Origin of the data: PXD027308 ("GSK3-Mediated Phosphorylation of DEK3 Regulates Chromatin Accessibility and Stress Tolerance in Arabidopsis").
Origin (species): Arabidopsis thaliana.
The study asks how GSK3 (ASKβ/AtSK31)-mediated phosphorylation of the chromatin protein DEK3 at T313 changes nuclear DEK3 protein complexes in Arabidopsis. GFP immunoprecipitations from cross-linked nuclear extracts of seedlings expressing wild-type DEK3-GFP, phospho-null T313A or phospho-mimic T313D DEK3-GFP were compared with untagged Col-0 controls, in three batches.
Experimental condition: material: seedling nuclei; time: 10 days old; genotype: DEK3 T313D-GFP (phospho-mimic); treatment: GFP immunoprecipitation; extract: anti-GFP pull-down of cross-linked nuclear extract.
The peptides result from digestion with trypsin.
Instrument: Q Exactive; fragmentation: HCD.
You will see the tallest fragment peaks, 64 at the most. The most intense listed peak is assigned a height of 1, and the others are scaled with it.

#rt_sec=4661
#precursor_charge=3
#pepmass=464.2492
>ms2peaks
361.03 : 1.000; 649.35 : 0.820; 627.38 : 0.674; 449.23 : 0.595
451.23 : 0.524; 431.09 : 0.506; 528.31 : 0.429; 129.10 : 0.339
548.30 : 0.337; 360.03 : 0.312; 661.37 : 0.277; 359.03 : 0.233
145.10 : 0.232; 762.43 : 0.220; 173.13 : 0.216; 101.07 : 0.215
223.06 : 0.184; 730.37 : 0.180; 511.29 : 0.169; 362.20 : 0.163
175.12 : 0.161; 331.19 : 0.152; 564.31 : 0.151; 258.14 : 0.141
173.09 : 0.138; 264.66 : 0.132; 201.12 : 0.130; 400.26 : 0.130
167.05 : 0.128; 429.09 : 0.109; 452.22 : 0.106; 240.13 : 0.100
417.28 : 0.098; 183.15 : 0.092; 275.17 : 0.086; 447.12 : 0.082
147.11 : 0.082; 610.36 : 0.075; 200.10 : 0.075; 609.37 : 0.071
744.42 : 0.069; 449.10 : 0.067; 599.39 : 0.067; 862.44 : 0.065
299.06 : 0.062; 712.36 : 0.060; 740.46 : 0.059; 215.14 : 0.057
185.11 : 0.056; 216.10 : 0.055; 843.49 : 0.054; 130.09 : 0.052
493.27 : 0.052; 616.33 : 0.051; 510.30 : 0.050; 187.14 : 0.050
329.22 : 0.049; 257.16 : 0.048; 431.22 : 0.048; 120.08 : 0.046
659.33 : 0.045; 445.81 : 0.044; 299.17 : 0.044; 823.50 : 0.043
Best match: TAEKVSNPLFER, 0.99
Modified residues: none | Calculated monoisotopic mass: 1389.7252 Da | Mass error: +0.4 ppm | Matched intensity: 20% | Cleavages seen: 7 of 11
Peak assignments: 451.23 -> y3; 661.37 -> y5; 145.10 -> a2; 730.37 -> b7; 511.29 -> b5-H2O; 175.12 -> y1; 331.19 -> y5 2+; 564.31 -> y4; 173.09 -> b2; 862.44 -> y7; 712.36 -> b7-H2O; 616.33 -> b6; 120.08 -> immonium F
Probably mixed in: KSIAQVLTVSSQK (3+), giving 147.11 -> y1; 275.17 -> y2; 329.22 -> b3; 362.20 -> y3; 400.26 -> b4; 449.23 -> y4; 528.31 -> b5; 548.30 -> y5; 627.38 -> b6; 649.35 -> y6; 740.46 -> b7; 762.43 -> y7